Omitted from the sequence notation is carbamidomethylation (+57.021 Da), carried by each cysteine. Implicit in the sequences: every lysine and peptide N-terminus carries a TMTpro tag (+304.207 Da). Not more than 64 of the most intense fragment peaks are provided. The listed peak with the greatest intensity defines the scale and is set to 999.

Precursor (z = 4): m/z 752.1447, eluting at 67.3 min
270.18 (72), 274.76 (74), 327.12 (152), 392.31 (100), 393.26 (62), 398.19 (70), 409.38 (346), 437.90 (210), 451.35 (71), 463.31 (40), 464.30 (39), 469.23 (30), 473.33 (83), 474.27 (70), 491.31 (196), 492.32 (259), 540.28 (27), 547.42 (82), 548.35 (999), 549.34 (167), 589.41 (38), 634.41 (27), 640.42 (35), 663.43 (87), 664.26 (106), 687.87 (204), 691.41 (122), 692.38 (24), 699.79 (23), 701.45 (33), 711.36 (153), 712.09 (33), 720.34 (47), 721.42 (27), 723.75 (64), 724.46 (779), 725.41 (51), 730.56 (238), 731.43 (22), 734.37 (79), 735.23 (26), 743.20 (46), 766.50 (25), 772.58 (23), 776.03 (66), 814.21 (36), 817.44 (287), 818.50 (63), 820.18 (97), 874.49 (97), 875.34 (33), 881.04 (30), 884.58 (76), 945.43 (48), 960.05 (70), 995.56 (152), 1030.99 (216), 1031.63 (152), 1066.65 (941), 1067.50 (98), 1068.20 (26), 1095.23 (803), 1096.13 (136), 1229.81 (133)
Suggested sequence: QEEPPPGPQRPDQSAAAAGPGDPK (confidence 99%)
Theoretical neutral mass: 3004.5500 Da | Precursor error: -0.1 ppm | Bonds covered: 13 of 23 | Species: Homo sapiens | Residues whose order the peaks leave open: Q1-E3, P4-R10, P11-D12, S14-A15
Assignments: 548.35 (y2); 1066.65 (b18²⁺); 1095.23 (b19²⁺); 409.38 (y5²⁺); 817.44 (y5); 1030.99 (b17²⁺); 437.90 (y6²⁺); 687.87 (y12²⁺); 549.34 (y2+i); 711.36 (b10²⁺); 995.56 (b16²⁺); 1229.81 (b22²⁺); 691.41 (b3); 874.49 (y6); 663.43 (y3); 473.33 (y7²⁺); 274.76 (y2²⁺); 451.35 (y1); 960.05 (b15²⁺); 818.50 (y5+i); 945.43 (y7); 720.34 (y4); 875.34 (y6+i); 881.04 (b13²⁺); 721.42 (y4+i); 692.38 (b3+i)

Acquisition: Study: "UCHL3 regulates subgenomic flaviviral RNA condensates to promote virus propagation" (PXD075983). Source organism: Homo sapiens. Protein digestion was performed with trypsin. The instrument was Q Exactive HF, and the fragmentation method was CID. Fragment m/z values are accurate only to about 0.5.